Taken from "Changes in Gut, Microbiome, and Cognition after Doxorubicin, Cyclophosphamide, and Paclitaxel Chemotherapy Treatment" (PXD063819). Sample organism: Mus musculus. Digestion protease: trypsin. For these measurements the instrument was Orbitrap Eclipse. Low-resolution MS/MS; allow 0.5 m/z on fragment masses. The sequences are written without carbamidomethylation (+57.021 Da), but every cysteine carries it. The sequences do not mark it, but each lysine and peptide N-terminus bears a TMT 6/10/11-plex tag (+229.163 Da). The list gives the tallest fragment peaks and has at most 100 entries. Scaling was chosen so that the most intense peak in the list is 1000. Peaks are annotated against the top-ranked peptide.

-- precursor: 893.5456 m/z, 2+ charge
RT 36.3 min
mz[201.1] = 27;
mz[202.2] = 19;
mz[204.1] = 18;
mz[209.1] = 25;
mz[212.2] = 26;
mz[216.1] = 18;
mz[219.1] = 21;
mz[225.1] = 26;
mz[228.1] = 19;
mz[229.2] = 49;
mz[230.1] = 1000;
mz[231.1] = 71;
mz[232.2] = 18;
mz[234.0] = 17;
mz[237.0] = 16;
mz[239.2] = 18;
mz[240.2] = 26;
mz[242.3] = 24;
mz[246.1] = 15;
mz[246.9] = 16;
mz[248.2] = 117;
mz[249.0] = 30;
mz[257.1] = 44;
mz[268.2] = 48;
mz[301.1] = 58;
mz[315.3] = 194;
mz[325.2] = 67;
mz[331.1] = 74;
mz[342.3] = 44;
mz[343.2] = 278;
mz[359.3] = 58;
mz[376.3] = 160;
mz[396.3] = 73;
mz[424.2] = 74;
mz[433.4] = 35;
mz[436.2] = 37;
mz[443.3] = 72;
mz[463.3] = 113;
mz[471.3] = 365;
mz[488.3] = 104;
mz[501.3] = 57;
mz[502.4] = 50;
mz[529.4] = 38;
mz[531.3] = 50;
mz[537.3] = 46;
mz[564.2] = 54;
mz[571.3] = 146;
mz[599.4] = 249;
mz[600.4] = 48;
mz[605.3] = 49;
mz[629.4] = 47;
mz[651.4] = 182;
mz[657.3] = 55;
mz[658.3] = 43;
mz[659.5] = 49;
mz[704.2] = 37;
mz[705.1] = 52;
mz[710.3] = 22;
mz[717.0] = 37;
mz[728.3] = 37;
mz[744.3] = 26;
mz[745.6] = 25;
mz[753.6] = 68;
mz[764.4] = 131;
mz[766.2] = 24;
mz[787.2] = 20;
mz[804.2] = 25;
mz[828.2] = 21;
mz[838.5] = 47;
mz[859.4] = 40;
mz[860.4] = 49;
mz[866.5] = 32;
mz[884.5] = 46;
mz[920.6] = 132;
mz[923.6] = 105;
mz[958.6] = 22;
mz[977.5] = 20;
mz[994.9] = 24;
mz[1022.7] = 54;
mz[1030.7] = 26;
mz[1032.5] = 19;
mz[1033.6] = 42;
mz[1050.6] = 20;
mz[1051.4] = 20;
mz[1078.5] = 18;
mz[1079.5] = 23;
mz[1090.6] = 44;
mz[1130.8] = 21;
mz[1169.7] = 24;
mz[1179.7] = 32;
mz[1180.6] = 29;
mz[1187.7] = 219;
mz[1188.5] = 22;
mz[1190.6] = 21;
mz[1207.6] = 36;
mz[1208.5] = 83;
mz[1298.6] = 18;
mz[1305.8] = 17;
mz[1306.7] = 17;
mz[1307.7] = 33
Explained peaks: 376.3 y(1) +K | 463.3 y(2) +S | 651.4 y(4) +ST | 764.4 y(5) +I | 920.6 y(7) +GV | 1033.6 y(8) +I | 1090.6 y(9) +G | 1187.7 y(10) +P | 343.2 b(1) +I | 471.3 b(2) +Q | 599.4 b(3) +Q | 866.5 b(6) +PGI | 923.6 b(7) +G | 1022.7 b(8) +V | 359.3 y(1)-NH3 | 1169.7 y(10)-H2O | 1305.8 b(11)-H2O | 315.3 a(1) | 443.3 a(2) | 571.3 a(3) | 600.4 b(3) isotope
Top hit: IQQPGIGVISTSK
Estimated confidence: 99%
Alternative assignments: none close
Modified residues: only the fixed ones | Theoretical neutral mass: 1785.0766 Da | Precursor mass error: +0.0 ppm | Backbone bonds with an ion: 11 of 12 | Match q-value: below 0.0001 | Order taken from the database: S10-T11